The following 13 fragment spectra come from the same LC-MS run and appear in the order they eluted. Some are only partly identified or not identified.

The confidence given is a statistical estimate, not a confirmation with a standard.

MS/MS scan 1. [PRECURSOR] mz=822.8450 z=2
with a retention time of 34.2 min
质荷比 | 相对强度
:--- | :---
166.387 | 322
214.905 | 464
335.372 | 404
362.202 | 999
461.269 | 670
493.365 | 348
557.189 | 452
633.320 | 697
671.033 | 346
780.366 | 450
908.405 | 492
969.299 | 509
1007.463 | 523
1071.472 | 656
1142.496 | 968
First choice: SGDNEAYQM(ox)GDVSQK (very strong)
Matched intensity: 65%; Observed mass: 1643.675 Da
Explained peaks: 362.20 [y3]; 461.27 [y4]; 557.19 [b6-NH3]; 633.32 [y6]; 780.37 [y7]; 908.41 [y8]; 1071.47 [y9]; 1142.50 [y10]

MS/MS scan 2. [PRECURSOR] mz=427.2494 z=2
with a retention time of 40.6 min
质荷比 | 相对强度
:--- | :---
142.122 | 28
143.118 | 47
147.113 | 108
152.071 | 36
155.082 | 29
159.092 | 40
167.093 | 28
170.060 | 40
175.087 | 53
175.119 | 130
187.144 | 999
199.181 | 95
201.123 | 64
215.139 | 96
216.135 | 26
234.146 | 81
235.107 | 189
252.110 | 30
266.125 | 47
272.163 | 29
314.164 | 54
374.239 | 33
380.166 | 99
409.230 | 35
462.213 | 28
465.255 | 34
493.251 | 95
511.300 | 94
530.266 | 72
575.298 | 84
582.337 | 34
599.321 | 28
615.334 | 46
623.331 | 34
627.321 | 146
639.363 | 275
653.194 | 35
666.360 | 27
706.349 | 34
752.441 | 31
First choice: TVAAHGGLK (strong)
Matched intensity: 11%; Observed mass: 852.484 Da
Explained peaks: 147.11 [y1]; 201.12 [b2]; 272.16 [b3]; 374.24 [y4]; 511.30 [y5]; 582.34 [y6]; 752.44 [y8]

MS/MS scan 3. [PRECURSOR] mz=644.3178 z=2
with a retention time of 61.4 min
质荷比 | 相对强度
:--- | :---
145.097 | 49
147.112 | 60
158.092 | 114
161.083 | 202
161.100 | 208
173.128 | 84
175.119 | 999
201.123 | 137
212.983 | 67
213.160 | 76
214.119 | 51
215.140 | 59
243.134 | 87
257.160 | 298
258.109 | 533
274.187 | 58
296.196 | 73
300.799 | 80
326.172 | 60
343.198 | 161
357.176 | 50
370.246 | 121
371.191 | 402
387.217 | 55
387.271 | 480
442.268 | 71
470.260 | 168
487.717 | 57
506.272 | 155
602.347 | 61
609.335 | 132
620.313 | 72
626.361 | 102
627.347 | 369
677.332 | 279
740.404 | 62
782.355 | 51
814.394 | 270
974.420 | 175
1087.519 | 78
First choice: ISLC(cam)HGNPSFR (very strong)
Matched intensity: 38%; Observed mass: 1286.621 Da
Explained peaks: 158.09 [y1-NH3]; 173.13 [a2]; 175.12 [y1]; 201.12 [b2]; 296.20 [b3-H2O]; 487.72 [y8++]; 506.27 [y4]; 620.31 [y5]; 677.33 [y6]; 782.36 [b7]; 814.39 [y7]; 974.42 [y8]; 1087.52 [y9]

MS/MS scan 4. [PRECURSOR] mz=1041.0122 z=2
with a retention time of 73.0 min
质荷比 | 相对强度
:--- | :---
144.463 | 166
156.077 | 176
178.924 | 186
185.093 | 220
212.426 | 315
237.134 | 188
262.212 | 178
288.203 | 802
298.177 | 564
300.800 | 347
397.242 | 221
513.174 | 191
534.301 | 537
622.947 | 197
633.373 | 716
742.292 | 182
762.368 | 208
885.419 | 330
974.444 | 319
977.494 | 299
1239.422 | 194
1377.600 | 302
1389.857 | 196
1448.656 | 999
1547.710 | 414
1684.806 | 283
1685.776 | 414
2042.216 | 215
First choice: SPLVHVASSQTPDTEEDLR (very strong)
Matched intensity: 62%; Observed mass: 2080.010 Da
Explained peaks: 185.09 [b2]; 237.13 [internal VH]; 288.20 [y2]; 298.18 [b3]; 397.24 [b4]; 534.30 [b5]; 633.37 [b6]; 762.37 [y6]; 974.44 [y8]; 1377.60 [y12]; 1448.66 [y13]; 1547.71 [y14]; 1684.81 [y15]

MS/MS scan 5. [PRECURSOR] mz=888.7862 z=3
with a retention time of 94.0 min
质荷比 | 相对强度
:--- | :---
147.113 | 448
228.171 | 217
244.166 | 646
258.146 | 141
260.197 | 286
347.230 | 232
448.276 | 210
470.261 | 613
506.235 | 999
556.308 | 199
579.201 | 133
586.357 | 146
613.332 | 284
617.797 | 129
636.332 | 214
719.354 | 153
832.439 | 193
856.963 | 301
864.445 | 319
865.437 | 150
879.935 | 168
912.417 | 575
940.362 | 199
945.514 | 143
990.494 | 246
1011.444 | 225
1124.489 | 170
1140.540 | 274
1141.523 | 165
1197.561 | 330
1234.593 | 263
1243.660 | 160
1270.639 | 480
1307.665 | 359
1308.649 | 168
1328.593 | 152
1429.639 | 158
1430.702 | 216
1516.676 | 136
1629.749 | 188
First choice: VKTPTLIVYGDQDPM(ox)GSSSFQHLK (weak)
Observed mass: 2663.337 Da
Explained peaks: 147.11 [y1]; 228.17 [b2]; 260.20 [y2]; 617.80 [y11++]; 990.49 [y9]; 1234.59 [y11]

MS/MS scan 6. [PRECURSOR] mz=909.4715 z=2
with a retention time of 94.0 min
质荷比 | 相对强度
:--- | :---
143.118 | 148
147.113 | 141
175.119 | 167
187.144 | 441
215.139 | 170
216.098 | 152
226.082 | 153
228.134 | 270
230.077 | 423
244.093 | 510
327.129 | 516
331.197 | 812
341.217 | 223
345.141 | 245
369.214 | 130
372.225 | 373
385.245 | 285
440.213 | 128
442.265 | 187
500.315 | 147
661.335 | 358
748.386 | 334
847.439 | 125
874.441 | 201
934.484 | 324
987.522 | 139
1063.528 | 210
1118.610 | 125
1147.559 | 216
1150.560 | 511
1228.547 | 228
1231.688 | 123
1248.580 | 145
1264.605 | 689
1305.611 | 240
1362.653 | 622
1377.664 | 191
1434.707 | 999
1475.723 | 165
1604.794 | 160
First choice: DNVEELEQVVYKPQK (strong)
Matched intensity: 11%; Observed mass: 1816.928 Da
Explained peaks: 147.11 [y1]; 230.08 [b2]; 372.23 [y3]; 500.32 [y4]; 1118.61 [y9]; 1231.69 [y10]
Looks chimeric with: NETLGGTC(cam)LNVGC(cam)IPSK (2+), giving 244.09 [b2]; 331.20 [y3]; 345.14 [b3]; 661.34 [y6]; 874.44 [y8]; 987.52 [y9]; 1147.56 [y10]; 1362.65 [y13]; 1475.72 [y14]

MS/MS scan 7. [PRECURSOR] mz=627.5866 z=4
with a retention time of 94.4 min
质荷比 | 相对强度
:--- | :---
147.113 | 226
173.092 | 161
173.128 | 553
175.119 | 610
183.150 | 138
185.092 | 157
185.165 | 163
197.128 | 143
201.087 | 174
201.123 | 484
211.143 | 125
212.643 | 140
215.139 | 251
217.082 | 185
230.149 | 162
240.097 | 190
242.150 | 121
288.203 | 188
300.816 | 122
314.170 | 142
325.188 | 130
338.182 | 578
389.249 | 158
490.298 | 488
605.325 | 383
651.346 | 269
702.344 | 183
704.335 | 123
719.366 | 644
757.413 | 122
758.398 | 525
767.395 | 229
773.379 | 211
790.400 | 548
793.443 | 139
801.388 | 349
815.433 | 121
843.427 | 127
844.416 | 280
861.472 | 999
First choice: SLLTSGLTHHVATAGSIAANDTTIR (strong)
Matched intensity: 58%; Observed mass: 2506.317 Da
Explained peaks: 173.09 [internal AT]; 173.13 [a2]; 175.12 [y1]; 197.13 [internal LT-H2O]; 201.12 [b2]; 215.14 [internal LT]; 217.08 [internal DT]; 288.20 [y2]; 389.25 [y3]; 490.30 [y4]; 605.33 [y5]; 702.34 [y6-NH3]; 719.37 [y6]; 758.40 [b16-H2O++]; 767.40 [b16++]; 773.38 [y7-NH3]; 790.40 [y7]; 843.43 [y8-H2O]; 844.42 [y8-NH3]

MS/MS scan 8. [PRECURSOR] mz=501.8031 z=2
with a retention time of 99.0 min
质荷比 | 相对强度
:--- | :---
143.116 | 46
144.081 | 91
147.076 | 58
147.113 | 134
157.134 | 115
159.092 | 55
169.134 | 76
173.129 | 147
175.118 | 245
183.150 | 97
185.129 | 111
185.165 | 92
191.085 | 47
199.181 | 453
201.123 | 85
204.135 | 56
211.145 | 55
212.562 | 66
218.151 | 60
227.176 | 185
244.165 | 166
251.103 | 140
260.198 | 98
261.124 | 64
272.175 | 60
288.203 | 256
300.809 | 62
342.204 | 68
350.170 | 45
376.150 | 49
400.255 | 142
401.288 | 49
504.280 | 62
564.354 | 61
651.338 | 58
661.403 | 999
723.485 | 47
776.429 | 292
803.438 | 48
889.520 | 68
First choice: ILDPYIIR (very strong)
Matched intensity: 55%; Observed mass: 1001.592 Da
Explained peaks: 175.12 [y1]; 199.18 [a2]; 227.18 [b2]; 261.12 [internal PY]; 288.20 [y2]; 342.20 [b3]; 376.15 [internal DPY]; 401.29 [y3]; 564.35 [y4]; 661.40 [y5]; 776.43 [y6]; 889.52 [y7]

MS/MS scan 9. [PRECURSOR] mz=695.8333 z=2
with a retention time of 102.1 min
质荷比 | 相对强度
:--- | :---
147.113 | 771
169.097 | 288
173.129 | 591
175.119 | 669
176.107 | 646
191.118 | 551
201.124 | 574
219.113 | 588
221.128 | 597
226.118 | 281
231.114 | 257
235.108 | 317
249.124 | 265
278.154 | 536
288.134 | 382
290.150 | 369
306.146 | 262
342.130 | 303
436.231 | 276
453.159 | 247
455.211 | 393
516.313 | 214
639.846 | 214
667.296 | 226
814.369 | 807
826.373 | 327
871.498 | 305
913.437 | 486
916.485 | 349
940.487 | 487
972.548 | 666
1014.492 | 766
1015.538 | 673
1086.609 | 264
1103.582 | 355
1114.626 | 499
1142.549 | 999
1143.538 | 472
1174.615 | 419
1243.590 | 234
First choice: FTGATVFEEYAR (very strong)
Matched intensity: 36%; Observed mass: 1389.652 Da
Explained peaks: 175.12 [y1]; 221.13 [a2]; 231.11 [b2-H2O]; 249.12 [b2]; 278.15 [a3]; 288.13 [b3-H2O]; 306.15 [b3]; 667.30 [y5]; 814.37 [y6]; 913.44 [y7]; 1014.49 [y8]; 1142.55 [y10]; 1243.59 [y11]

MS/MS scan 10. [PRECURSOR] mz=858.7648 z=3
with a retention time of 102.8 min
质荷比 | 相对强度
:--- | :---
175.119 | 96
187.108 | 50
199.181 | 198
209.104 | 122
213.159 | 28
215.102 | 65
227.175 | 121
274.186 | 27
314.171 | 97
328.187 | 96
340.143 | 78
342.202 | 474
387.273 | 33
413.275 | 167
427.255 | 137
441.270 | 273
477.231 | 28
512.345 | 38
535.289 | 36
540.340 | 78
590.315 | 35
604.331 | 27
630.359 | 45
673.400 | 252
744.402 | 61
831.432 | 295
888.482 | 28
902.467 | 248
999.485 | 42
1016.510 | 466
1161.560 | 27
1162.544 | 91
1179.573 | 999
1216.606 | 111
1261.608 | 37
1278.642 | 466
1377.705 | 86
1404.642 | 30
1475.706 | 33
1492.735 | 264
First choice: AHMVTLDYTVQVPGAGRDGAPGFSK (weak)
Observed mass: 2573.273 Da
Explained peaks: 209.10 [b2]; 340.14 [b3]; 535.29 [y5]; 1162.54 [b23-NH3++]; 1216.61 [y13]

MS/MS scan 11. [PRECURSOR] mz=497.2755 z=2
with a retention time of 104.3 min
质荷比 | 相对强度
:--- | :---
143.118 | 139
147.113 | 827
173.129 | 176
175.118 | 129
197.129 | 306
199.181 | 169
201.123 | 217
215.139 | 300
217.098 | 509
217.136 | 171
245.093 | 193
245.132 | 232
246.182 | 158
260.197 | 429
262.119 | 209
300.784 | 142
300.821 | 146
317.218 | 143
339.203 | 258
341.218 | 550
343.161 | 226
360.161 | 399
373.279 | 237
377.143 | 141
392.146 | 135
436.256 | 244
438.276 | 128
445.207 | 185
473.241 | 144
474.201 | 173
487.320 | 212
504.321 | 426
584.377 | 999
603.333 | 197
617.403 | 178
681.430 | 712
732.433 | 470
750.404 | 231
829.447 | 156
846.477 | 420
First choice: FNDIMLLK (very strong)
Matched intensity: 41%; Observed mass: 992.536 Da
Explained peaks: 147.11 [y1]; 245.09 [b2-NH3]; 260.20 [y2]; 262.12 [b2]; 343.16 [internal NDI]; 360.16 [internal DIM]; 373.28 [y3]; 377.14 [b3]; 473.24 [internal DIML]; 474.20 [internal NDIM]; 504.32 [y4]; 617.40 [y5]; 732.43 [y6]; 829.45 [y7-NH3]; 846.48 [y7]

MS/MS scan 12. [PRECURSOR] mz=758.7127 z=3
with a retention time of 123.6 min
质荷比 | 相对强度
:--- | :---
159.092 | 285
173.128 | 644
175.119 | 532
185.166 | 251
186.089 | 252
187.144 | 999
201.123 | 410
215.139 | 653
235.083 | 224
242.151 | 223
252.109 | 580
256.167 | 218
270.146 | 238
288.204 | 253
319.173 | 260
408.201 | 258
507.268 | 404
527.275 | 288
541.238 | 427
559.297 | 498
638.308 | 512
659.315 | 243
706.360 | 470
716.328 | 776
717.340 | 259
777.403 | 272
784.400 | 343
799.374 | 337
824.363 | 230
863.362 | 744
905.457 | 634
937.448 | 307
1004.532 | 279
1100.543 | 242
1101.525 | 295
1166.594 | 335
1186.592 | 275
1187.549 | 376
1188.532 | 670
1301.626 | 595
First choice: LSSISGIMGPGLNAIM(ox)GPQDGSR (strong)
Matched intensity: 30%; Observed mass: 2273.116 Da
Explained peaks: 173.13 [a2]; 175.12 [y1]; 201.12 [b2]; 270.15 [b3-H2O]; 319.17 [y3]; 527.28 [b6-H2O]; 659.32 [y6]; 716.33 [y7]; 799.37 [y8-CH4SO]; 863.36 [y8]; 937.45 [y19++]

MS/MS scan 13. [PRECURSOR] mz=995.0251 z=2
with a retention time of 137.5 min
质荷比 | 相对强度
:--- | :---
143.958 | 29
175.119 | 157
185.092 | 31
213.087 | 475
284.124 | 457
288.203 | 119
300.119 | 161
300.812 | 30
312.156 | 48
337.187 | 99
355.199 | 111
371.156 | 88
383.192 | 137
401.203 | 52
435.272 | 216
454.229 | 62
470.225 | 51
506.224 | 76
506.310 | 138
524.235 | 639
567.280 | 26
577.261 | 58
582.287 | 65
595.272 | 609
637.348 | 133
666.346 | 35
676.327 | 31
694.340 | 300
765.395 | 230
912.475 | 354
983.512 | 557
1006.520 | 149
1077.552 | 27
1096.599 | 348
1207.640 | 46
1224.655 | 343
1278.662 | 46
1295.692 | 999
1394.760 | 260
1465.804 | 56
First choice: (pyro)-QLSPDAVAQLAFQMAFLR (strong)
Matched intensity: 92%; Observed mass: 1988.036 Da
Explained peaks: 175.12 [y1]; 185.09 [internal SP]; 213.09 [internal PD]; 284.12 [internal PDA]; 288.20 [y2]; 300.12 [internal SPD]; 312.16 [b3]; 371.16 [internal SPDA]; 383.19 [internal PDAV]; 435.27 [y3]; 454.23 [internal PDAVA]; 506.22 [b5-H2O]; 506.31 [y4]; 524.24 [b5]; 567.28 [a6]; 577.26 [b6-H2O]; 582.29 [internal PDAVAQ]; 595.27 [b6]; 637.35 [y5]; 666.35 [a7]; 676.33 [b7-H2O]; 694.34 [b7]; 912.48 [y7]; 983.51 [y8]; 1006.52 [b10]; 1077.55 [b11]; 1096.60 [y9]; 1224.66 [y10]; 1278.66 [y11-NH3]; 1295.69 [y11]; 1394.76 [y12]; 1465.80 [y13]

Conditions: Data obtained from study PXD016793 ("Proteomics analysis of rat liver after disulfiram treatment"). The sample comes from Rattus norvegicus. Recorded for this sample: strain: Sprague-Dawley; material: liver; treatment: none (standard diet alone); dose: 0 mg/kg body weight; medium: standard diet; time: 12 weeks. Protease used: trypsin. Run on Q Exactive, fragmented with HCD.